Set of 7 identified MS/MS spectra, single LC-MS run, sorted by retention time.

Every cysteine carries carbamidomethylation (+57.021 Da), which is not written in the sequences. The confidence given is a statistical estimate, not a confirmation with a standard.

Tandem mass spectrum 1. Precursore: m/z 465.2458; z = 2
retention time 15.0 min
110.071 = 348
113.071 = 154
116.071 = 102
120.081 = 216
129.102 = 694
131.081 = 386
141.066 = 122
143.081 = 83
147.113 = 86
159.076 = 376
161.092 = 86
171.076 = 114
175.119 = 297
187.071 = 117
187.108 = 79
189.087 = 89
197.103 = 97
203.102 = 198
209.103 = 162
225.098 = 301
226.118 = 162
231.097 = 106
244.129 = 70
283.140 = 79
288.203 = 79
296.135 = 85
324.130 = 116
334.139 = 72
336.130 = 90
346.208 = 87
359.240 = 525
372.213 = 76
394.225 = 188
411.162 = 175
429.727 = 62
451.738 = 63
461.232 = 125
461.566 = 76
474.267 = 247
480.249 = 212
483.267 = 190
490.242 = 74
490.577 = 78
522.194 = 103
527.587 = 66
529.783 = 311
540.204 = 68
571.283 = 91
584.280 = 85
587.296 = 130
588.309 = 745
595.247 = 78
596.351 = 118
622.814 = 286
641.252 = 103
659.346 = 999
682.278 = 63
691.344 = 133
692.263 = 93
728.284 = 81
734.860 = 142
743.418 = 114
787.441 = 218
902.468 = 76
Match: ADFLHAQK - 99%
Ion assignments: 110.071 is Imm-H, 120.081 is Imm-F, 129.102 is y1-H2O, 147.113 is y1, 159.076 is a2, 187.071 is b2, 334.139 is b3, 346.208 is y3, 372.213 is y6²⁺, 429.727 is y7²⁺, 483.267 is y4, 584.280 is b5, 596.351 is y5, 743.418 is y6
Another precursor seems to contribute: ASTESHADVGDKANDALR (4+), giving 175.119 is y1, 288.203 is y2, 359.240 is y3, 474.267 is y4, 588.309 is y5, 659.346 is y6, 787.441 is y7, 902.468 is y8

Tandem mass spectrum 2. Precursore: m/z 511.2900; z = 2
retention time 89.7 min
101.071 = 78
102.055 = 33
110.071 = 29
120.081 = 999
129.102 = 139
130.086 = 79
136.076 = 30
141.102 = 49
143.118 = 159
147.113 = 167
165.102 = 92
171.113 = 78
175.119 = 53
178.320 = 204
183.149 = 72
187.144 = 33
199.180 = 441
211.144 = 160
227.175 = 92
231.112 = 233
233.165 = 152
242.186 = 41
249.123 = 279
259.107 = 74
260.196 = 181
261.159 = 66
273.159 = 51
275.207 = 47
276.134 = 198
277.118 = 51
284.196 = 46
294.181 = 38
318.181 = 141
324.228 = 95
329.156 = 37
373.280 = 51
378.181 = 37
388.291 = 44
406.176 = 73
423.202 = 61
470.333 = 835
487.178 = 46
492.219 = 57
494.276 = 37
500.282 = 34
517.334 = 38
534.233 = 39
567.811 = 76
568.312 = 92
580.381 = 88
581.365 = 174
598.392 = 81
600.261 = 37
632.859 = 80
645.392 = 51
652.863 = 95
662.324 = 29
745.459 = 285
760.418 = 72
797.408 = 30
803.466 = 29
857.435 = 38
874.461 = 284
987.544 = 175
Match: EFFQPLLK - 90%; or EFFQPLIK - 10%
Ion assignments (best match): 101.071 is Imm-Q, 102.055 is a1, 120.081 is Imm-F, 129.102 is y1-H2O, 130.086 is y1-NH3, 147.113 is y1, 183.149 is PL-CO internal, 199.180 is LL-CO internal, 211.144 is PL internal, 227.175 is LL internal, 242.186 is y2-H2O, 249.123 is a2, 259.107 is b2-H2O, 260.196 is y2, 276.134 is FQ internal, 277.118 is b2, 324.228 is PLL internal, 373.280 is y3, 406.176 is b3-H2O, 423.202 is FFQ internal, 470.333 is y4, 534.233 is b4-H2O, 581.365 is y5-NH3, 598.392 is y5, 745.459 is y6

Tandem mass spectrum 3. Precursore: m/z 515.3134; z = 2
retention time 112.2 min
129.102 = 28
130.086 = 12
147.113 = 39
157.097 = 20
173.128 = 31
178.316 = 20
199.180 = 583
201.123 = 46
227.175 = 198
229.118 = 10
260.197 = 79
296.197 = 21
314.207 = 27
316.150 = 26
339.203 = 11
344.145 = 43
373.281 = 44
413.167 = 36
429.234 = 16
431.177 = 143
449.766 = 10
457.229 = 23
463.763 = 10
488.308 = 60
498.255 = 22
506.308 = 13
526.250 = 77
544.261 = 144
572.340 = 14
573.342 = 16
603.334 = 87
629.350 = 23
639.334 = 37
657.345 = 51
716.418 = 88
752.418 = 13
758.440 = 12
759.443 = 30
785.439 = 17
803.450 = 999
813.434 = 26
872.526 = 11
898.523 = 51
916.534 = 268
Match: ILSLDDIIK - 99%
Ion assignments: 129.102 is y1-H2O, 130.086 is y1-NH3, 147.113 is y1, 173.128 is LS-CO internal, 199.180 is a2, 201.123 is LS internal, 227.175 is b2, 229.118 is LD internal, 260.197 is y2, 296.197 is b3-H2O, 314.207 is b3, 316.150 is SLD internal, 344.145 is LDD internal, 373.281 is y3, 429.234 is LSLD internal, 431.177 is SLDD internal, 449.766 is y8-H2O²⁺, 457.229 is LDDI internal, 488.308 is y4, 506.308 is parent-H2O²⁺, 603.334 is y5, 629.350 is a6, 639.334 is b6-H2O, 657.345 is b6, 716.418 is y6, 752.418 is b7-H2O, 785.439 is y7-H2O, 803.450 is y7, 898.523 is y8-H2O, 916.534 is y8

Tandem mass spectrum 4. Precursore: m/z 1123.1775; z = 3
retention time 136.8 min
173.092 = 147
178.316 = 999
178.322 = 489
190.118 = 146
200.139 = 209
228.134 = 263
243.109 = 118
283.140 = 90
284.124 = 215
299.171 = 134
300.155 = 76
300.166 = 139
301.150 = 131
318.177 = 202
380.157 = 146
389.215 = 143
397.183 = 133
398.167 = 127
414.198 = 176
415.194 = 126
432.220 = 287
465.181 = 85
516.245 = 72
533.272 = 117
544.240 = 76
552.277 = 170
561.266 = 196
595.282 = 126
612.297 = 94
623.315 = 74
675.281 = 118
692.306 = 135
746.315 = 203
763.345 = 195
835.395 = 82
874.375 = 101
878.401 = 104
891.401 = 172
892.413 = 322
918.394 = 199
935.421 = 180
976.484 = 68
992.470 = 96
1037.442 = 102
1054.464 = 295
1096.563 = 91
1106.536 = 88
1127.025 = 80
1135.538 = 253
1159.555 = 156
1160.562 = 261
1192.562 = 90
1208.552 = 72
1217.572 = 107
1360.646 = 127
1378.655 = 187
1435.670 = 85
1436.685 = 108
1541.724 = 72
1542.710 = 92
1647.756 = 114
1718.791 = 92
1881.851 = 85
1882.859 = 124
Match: NLADFMAQYPDTNVEVAGHTDSVGPDAYNQK - 90%
Ion assignments: 200.139 is a2, 228.134 is b2, 284.124 is PDA internal, 299.171 is b3, 300.155 is LAD internal, 389.215 is y3, 414.198 is b4, 465.181 is ADFM internal, 533.272 is a5, 544.240 is b5-NH3, 552.277 is y4, 561.266 is b5, 623.315 is y5, 675.281 is b6-NH3, 692.306 is b6, 746.315 is b7-NH3, 763.345 is b7, 835.395 is y7, 874.375 is b8-NH3, 891.401 is b8, 892.413 is y8, 1037.442 is b9-NH3, 1054.464 is b9

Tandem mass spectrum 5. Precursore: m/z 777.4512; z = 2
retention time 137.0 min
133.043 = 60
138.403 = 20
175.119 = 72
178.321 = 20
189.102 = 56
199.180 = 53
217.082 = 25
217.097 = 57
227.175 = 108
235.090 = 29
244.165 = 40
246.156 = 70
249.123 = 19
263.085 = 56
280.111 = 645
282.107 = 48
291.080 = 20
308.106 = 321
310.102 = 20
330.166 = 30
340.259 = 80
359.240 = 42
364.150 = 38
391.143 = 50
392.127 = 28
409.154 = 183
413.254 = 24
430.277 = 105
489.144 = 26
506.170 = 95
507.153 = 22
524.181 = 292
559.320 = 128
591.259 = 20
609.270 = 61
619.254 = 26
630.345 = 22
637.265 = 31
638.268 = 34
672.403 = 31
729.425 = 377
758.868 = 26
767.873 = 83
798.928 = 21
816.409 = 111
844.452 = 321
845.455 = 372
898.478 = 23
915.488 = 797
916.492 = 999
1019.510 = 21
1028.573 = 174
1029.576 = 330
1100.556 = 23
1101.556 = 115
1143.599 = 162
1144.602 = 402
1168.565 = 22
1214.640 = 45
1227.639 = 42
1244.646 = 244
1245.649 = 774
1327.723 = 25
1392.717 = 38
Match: ILLLWVGEGSIEPK - 99%
Ion assignments: 199.180 is a2, 227.175 is b2, 244.165 is y2, 340.259 is b3, 630.345 is y6, 816.409 is y8, 1101.556 is y10, 1214.640 is y11, 1327.723 is y12
Another precursor seems to contribute: CFTDIADGIEALAR (2+), giving 175.119 is y1, 246.156 is y2, 308.106 is b2, 359.240 is y3, 409.154 is b3, 430.277 is y4, 524.181 is b4, 559.320 is y5, 637.265 is b5, 672.403 is y6, 729.425 is y7, 844.452 is y8, 915.488 is y9, 1028.573 is y10, 1143.599 is y11, 1244.646 is y12

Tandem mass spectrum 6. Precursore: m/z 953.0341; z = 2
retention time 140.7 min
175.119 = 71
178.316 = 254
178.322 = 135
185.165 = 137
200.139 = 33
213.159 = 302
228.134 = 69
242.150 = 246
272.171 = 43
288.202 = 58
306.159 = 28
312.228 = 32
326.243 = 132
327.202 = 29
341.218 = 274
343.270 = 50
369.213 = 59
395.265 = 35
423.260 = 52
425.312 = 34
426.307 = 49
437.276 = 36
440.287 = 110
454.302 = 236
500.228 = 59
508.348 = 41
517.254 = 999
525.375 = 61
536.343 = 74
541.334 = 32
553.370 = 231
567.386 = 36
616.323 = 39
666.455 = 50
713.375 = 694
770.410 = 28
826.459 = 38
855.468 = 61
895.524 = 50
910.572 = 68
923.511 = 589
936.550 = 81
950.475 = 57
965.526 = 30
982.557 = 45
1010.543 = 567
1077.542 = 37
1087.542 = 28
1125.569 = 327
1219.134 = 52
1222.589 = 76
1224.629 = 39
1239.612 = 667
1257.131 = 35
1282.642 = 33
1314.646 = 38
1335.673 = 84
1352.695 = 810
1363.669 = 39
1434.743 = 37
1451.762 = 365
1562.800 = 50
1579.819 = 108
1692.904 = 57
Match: LVLQVLNDSPLPVPNMR - 99%
Ion assignments: 175.119 is y1, 185.165 is a2, 200.139 is QV-CO internal, 213.159 is b2, 228.134 is QV internal, 242.150 is LQ internal, 306.159 is y2, 326.243 is b3, 327.202 is VLN internal, 341.218 is VLQ internal, 426.307 is a4, 437.276 is b4-NH3, 440.287 is VLQV internal, 454.302 is b4, 500.228 is y4-NH3, 517.254 is y4, 525.375 is a5, 536.343 is b5-NH3, 553.370 is b5, 616.323 is y5, 666.455 is b6, 713.375 is y6, 826.459 is y7, 895.524 is b8, 923.511 is y8, 965.526 is b9-NH3, 982.557 is b9, 1010.543 is y9, 1125.569 is y10, 1222.589 is y11-NH3, 1239.612 is y11, 1335.673 is y12-NH3, 1352.695 is y12, 1434.743 is y13-NH3, 1451.762 is y13, 1562.800 is y14-NH3, 1579.819 is y14, 1692.904 is y15

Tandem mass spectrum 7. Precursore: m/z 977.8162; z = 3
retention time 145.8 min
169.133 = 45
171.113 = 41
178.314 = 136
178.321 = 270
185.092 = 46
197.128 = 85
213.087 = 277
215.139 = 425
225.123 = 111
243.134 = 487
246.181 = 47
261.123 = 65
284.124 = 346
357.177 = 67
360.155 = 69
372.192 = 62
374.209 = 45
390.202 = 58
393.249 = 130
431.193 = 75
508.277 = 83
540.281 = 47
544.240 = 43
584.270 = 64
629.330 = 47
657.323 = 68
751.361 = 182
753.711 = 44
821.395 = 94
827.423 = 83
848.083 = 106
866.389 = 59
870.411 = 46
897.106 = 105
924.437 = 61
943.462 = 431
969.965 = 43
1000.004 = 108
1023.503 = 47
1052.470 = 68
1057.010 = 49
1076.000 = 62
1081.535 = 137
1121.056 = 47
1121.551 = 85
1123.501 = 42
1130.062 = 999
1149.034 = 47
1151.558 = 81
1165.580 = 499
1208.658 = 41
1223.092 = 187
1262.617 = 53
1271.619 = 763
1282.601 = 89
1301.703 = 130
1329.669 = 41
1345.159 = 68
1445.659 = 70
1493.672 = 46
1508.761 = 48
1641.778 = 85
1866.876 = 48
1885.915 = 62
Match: ELFPDAPYIPRPGQINAWDNEDFVK - 99%
Ion assignments: 185.092 is PD-CO internal, 197.128 is y3²⁺, 213.087 is PD internal, 215.139 is a2, 225.123 is b2-H2O, 243.134 is b2, 246.181 is y2, 261.123 is PY internal, 284.124 is PDA internal, 360.155 is FPD internal, 372.192 is b3-H2O, 374.209 is PYI internal, 390.202 is b3, 393.249 is y3, 431.193 is FPDA internal, 508.277 is y4, 544.240 is PDAPY internal, 584.270 is b5-H2O, 657.323 is PDAPYI internal, 751.361 is y6, 848.083 is y22³⁺, 866.389 is y7, 897.106 is y23³⁺, 943.462 is y16²⁺, 1000.004 is y17²⁺, 1052.470 is y8, 1081.535 is y18²⁺, 1121.056 is y19-H2O²⁺, 1121.551 is y19-NH3²⁺, 1123.501 is y9, 1130.062 is y19²⁺, 1165.580 is y20²⁺, 1223.092 is y21²⁺, 1262.617 is y22-H2O²⁺, 1271.619 is y22²⁺, 1345.159 is y23²⁺, 1885.915 is y16

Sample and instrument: The sample: organism: Homo sapiens; method: Orbitrap Fusion Lumos, trypsin digest, EThcD. The digesting enzyme was trypsin. Fragmented using HCD.